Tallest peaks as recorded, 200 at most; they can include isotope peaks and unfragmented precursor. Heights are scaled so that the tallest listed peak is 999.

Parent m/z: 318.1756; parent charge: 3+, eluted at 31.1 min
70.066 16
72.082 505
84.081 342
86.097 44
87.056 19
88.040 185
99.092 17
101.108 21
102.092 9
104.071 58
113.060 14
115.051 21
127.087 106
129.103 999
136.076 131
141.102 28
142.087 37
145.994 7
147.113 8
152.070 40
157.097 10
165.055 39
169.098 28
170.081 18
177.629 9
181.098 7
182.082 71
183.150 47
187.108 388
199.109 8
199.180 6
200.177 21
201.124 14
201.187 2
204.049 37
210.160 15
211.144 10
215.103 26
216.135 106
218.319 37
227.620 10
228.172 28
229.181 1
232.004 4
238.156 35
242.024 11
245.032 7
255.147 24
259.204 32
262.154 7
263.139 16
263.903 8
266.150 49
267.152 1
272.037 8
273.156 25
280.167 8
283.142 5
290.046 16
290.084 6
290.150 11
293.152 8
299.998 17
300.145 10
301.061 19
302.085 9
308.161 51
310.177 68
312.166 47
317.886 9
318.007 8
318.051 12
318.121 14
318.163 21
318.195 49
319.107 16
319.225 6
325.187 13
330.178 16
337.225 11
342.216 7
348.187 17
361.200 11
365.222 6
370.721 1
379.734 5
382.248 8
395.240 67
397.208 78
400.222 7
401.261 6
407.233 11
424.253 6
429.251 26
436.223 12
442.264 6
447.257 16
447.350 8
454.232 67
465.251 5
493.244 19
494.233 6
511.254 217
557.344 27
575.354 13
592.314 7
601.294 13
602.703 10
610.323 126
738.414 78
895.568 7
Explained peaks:
182.082  y1
310.177  y2
397.208  y3
199.109  y3(2+)
454.232  y4
227.620  y4(2+)
511.254  y5
610.323  y6
738.414  y7
215.103  b2
442.264  b4
293.152  y2-17
436.223  y4-18
493.244  y5-18
494.233  y5-17
592.314  y6-18
361.200  y7-17(2+)
325.187  b3-18
424.253  b4-18
88.040  a1
187.108  a2
312.166  prec-18(3+)
87.056  int GG-28
115.051  int GG
129.103  int VG-28
157.097  int VG
200.177  int VK-28
216.135  int SK
228.172  int VK
255.147  int GSK-18
273.156  int GSK
330.178  int GGSK
342.216  int KVGG
72.082  imm. V
84.081  imm. K-17
101.108  imm. K
136.076  imm. Y
Proposed peptide: DVKVGGSKY - near certain
Mass error: +2.5 ppm | Bond coverage: 7 of 8 | Neutral mass: 951.505 Da

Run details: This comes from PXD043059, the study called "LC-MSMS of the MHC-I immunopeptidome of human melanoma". The sample is from Homo sapiens. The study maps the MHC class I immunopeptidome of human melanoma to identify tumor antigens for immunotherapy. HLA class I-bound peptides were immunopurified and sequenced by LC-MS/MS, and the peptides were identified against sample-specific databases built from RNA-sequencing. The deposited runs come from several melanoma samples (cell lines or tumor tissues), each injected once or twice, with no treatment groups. Sample conditions: extract: MHC class I immunoprecipitated peptides. The peptides went into the measurement without being digested by a protease. Instrument: orbitrap.